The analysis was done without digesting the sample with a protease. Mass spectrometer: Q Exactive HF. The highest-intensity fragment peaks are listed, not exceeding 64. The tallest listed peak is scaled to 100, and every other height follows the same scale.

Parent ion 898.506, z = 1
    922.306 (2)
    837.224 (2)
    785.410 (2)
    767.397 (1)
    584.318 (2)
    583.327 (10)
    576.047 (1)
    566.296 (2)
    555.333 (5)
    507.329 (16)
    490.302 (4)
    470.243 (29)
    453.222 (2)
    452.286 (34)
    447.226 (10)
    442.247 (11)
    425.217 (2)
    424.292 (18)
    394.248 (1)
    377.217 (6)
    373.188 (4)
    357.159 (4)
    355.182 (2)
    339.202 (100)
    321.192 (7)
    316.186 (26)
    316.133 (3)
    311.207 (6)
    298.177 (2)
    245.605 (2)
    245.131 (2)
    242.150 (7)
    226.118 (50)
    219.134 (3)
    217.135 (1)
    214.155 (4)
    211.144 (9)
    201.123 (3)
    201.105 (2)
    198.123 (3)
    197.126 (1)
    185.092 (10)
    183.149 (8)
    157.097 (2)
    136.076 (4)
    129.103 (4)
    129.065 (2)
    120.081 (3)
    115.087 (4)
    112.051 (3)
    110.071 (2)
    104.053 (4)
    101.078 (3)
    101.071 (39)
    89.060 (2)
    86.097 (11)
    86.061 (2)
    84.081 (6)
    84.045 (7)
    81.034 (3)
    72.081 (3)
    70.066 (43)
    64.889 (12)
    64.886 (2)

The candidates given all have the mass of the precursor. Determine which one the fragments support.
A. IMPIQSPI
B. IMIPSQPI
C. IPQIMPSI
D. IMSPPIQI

C = IPQIMPSI.

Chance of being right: 95%
Annotated peaks: immonium P 70.066, immonium Q-NH3 84.045, immonium L/I 86.097, immonium Q 101.071, immonium M 104.053, int PS-CO 157.097, a2 183.149, int PS 185.092, int PQ-CO 198.123, y2-H2O 201.123, b2 211.144, int QI-CO 214.155, int IM-CO 217.135, y2 219.134, int PQ 226.118, int QI 242.150, int IM 245.131, y3-H2O 298.177, a3 311.207, int MPS 316.133, y3 316.186, b3 339.202, int QIM 373.188, a4 424.292, y4 447.226, b4 452.286, int PQIM 470.243, a5 555.333, b5-NH3 566.296, b5 583.327